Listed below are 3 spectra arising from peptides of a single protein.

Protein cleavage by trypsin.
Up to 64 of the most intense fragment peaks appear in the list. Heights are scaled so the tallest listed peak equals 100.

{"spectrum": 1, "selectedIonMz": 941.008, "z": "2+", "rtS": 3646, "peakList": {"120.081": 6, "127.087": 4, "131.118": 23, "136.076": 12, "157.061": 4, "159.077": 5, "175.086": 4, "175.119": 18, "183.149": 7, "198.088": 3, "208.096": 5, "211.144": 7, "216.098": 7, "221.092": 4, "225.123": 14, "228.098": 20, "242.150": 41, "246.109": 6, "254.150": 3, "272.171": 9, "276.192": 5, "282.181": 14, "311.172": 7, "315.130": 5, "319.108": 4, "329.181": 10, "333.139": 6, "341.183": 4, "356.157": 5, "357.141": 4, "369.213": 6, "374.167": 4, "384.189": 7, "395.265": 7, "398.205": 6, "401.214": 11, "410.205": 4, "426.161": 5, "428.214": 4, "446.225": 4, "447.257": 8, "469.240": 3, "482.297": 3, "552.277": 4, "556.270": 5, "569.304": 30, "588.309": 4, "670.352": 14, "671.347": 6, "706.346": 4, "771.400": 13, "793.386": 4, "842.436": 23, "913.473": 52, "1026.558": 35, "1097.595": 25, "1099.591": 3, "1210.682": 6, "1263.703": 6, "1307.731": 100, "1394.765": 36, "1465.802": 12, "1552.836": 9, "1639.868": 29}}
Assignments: 175.119 is y1 +R; 401.214 is y3 +PE; 569.304 is y5 +PA; 670.352 is y6 +T; 771.400 is y7 +T; 842.436 is y8 +A; 913.473 is y9 +A; 1026.558 is y10 +I; 1097.595 is y11 +A; 1210.682 is y12 +L; 1307.731 is y13 +P; 1394.765 is y14 +S; 1465.802 is y15 +A; 1552.836 is y16 +S; 1639.868 is y17 +S; 242.150 is b2 +LQ; 329.181 is b3 +S; 384.189 is y3-NH3; 552.277 is y5-NH3; 225.123 is b2-NH3; 311.172 is b3-H2O; 398.205 is b4-H2O; 469.240 is b5-H2O; 556.270 is b6-H2O; 159.077 is internal SA; 183.149 is internal PL-CO; 198.088 is internal QS-H2O; 211.144 is internal PL; 216.098 is internal QS; 228.098 is internal SSA-H2O; 246.109 is internal SSA; 282.181 is internal PLA; 333.139 is internal SSAS; 369.213 is internal ASPL; 374.167 is internal QSSA; 395.265 is internal PLAI
Interpretation: LQSSASPLAIAATTPAPER - confident

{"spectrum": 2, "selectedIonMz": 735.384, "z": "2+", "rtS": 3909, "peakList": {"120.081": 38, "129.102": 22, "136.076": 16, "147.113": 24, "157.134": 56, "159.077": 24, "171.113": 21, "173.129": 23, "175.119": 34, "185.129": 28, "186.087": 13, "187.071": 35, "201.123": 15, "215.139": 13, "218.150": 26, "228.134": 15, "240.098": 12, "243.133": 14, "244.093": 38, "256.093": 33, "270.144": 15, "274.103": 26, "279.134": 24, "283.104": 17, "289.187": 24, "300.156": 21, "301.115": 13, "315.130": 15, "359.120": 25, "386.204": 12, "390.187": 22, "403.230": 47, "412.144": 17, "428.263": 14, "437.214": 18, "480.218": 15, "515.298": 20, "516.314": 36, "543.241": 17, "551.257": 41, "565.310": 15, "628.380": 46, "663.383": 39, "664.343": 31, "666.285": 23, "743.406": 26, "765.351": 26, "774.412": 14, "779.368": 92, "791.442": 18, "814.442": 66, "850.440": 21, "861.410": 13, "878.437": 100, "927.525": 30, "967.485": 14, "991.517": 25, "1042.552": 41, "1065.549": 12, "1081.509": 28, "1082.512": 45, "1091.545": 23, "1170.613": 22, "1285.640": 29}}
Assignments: 175.119 is y1 +R; 428.263 is y4 +GPV; 515.298 is y5 +S; 628.380 is y6 +L; 743.406 is y7 +D; 814.442 is y8 +A; 927.525 is y9 +I; 1042.552 is y10 +D; 1170.613 is y12 +GA; 1285.640 is y13 +D; 185.129 is b2 +AL; 300.156 is b3 +D; 543.241 is b6 +GAD; 1081.509 is b12-H2O; 157.134 is a2; 244.093 is internal DGA; 359.120 is internal DGAD
Interpretation: ALDGADIADLSGPVR - confident

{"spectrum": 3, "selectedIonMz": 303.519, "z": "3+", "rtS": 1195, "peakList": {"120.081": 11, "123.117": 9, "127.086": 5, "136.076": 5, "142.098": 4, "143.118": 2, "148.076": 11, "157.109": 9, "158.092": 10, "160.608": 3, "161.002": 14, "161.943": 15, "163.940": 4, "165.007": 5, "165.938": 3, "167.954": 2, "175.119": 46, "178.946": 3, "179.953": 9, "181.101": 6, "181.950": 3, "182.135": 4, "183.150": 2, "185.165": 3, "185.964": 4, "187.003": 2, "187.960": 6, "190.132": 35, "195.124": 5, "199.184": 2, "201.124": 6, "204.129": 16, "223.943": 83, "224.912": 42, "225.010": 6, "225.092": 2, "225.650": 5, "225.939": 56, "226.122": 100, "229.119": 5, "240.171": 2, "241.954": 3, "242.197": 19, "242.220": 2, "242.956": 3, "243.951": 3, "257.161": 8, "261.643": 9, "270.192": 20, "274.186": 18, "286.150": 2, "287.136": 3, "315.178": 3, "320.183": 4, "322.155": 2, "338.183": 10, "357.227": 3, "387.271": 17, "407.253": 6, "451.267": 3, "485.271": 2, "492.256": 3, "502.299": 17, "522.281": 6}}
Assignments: 175.119 is y1 +R; 274.186 is y2 +V; 387.271 is y3 +L; 502.299 is y4 +D; 320.183 is y5++ +H; 270.192 is b2 +RL; 407.253 is b3 +H; 204.129 is b3++; 522.281 is b4 +D; 261.643 is b4++; 157.109 is y1-H2O; 158.092 is y1-NH3; 257.161 is y2-NH3; 485.271 is y4-NH3; 127.086 is b2-NH3++; 195.124 is b3-H2O++; 242.197 is a2
Interpretation: RLHDLVR - confident

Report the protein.
Uncharacterized protein (PTSG_09997, F2UP74, Salpingoeca rosetta).

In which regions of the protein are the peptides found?
LQSSASPLAIAATTPAPER (46-64), RLHDLVR (698-704), ALDGADIADLSGPVR (838-852).

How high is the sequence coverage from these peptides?
41 out of 1306 residues (3%).